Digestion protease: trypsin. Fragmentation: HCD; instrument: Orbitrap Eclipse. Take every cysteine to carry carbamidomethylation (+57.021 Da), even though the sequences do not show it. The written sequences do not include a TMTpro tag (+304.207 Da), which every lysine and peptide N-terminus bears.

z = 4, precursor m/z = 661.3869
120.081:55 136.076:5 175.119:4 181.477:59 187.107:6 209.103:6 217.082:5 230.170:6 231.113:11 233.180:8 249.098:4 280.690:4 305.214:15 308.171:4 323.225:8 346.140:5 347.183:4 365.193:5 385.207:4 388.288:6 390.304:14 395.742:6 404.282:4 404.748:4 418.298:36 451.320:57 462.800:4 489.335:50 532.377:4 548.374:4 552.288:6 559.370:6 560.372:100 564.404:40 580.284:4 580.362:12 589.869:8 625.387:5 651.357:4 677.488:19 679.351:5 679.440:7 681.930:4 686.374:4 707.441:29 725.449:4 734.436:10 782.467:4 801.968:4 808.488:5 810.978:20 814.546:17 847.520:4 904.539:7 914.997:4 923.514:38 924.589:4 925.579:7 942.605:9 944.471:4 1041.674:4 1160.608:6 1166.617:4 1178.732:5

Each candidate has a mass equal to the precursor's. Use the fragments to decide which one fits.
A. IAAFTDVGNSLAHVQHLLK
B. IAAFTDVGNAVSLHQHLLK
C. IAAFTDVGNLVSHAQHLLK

The answer is A. A count of matched b and y ions gives 20 for A, 15 for B and 15 for C.

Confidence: secure, 99%
Interpreted peaks: 120.08 imm F, 209.10 int(AH), 217.08 int(TD), 305.21 cleaved tag, 308.17 int(AHV), 365.19 int(HVQ), 390.30 a1, 418.30 b1, 451.32 y1, 489.34 b2, 532.38 a3, 560.37 b3, 564.40 y2, 589.87 y7++, 625.39 y8++, 677.49 y3, 681.93 y9++, 707.44 b4, 725.45 y10++, 782.47 y11++, 801.97 y12-H2O++, 808.49 b5, 810.98 y12++, 814.55 y4, 915.00 b15++, 923.51 b6, 925.58 y5-NH3, 942.61 y5, 1041.67 y6, 1178.73 y7